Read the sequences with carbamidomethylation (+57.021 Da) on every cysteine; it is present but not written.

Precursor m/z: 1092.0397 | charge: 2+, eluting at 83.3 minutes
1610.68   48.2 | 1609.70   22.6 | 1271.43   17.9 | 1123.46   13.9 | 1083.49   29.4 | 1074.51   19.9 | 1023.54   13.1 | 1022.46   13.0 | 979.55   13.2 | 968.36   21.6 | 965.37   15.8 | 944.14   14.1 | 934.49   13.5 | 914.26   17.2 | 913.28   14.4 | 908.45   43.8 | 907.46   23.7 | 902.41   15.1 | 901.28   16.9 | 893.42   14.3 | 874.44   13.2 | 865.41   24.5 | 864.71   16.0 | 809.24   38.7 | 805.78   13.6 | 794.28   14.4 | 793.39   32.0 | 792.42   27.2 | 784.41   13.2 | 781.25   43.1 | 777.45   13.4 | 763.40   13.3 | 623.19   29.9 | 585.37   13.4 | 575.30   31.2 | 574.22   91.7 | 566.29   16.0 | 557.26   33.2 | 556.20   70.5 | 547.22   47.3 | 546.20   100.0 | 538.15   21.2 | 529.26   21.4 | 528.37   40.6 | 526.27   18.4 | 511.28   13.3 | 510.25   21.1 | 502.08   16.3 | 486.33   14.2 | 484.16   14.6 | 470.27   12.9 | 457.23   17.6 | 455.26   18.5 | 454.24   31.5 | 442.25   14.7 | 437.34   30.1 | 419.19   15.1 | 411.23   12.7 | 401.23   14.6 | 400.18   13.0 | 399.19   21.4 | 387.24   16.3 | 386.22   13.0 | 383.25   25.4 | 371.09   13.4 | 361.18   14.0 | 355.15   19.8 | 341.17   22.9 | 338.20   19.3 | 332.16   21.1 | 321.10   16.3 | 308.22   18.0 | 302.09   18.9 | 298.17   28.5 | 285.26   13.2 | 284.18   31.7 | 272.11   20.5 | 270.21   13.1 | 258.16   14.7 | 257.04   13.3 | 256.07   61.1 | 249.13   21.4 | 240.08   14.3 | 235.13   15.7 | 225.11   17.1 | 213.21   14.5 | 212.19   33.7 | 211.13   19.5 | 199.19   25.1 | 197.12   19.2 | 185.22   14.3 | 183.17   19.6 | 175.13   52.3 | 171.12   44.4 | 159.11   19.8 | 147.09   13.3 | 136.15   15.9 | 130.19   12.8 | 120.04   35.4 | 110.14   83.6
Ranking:
1. FTTSHPIEFTDDIIEVYR (99%)
Mods: none
Molecular formula: C100H147N23O32
Calculated mass: 2182.0582 Da
Precursor mass error: +3.0 ppm
Share of listed intensity explained: 31%
Bonds covered: 11 of 17
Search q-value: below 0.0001
Measured neutral mass: 2182.065 Da
Order taken from the database: F1-T2, T3-H5, P6-I7, E15-V16
Labelled peaks: 110.14 imm H; 136.15 imm Y; 175.13 y1; 249.13 b2; 321.10 y2-NH3; 332.16 b3-H2O; 338.20 y2; 419.19 b4-H2O or y3-H2O; 437.34 y3 or b4; 546.20 a5; 556.20 b5-H2O; 557.26 b5-H2O 13C; 566.29 y4; 574.22 b5; 575.30 b5 13C; 784.41 b7; 792.42 y6; 907.46 y7; 913.28 b8; 1022.46 y8; 1123.46 y9; 1609.70 y13

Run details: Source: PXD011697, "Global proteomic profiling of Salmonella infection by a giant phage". Material from Salmonella phage SPN3US was analysed. Conditions of this sample: material: cells; medium: M9CA medium with glucose. The sample was digested using trypsin. The data come from Orbitrap Fusion Lumos. MS2 resolution: low (0.5 m/z tolerance).